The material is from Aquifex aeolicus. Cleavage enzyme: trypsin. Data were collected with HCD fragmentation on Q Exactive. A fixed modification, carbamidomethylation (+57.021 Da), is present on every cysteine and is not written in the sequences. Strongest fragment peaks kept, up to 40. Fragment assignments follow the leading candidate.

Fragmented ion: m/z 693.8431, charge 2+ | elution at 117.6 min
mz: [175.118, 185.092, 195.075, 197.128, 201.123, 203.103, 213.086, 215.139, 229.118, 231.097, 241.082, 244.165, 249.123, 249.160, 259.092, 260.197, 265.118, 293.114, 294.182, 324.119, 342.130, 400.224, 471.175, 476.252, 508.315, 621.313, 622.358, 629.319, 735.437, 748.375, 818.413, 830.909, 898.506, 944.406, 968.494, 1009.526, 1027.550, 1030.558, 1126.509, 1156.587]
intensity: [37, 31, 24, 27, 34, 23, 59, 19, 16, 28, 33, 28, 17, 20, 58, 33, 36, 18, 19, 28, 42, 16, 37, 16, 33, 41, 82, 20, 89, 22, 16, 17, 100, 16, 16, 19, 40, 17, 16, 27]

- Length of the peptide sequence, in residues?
  11 residues.

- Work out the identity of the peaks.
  {"260.197": "y2+ +LK", "508.315": "y4+ +TF", "622.358": "y5+ +N", "735.437": "y6+ +I", "898.506": "y7+ +Y", "1027.550": "y8+ +E", "1156.587": "y9+ +E", "629.319": "y10++ +T", "231.097": "b2+ +ET", "1009.526": "y8-H2O+", "213.086": "b2-H2O+", "342.130": "b3-H2O+", "471.175": "b4-H2O+", "203.103": "a2+", "241.082": "int(EE-H2O)", "249.123": "int(TF)", "259.092": "int(EE)", "265.118": "int(EY-CO)", "293.114": "int(EY)", "476.252": "int(INTF)"}

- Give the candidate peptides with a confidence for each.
  ETEEYINTFLK
Confidence: 0.99

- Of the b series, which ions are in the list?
  b2.

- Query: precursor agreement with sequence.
  A theoretical m/z of 693.8430 puts the error at +0.1 ppm.

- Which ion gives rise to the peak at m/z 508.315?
  It is y4+ at m/z 508.315: the last 4 residues (TFLK), charge 1+.

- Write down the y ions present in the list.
  y2, y4, y5, y6, y7, y8, y9 and y10.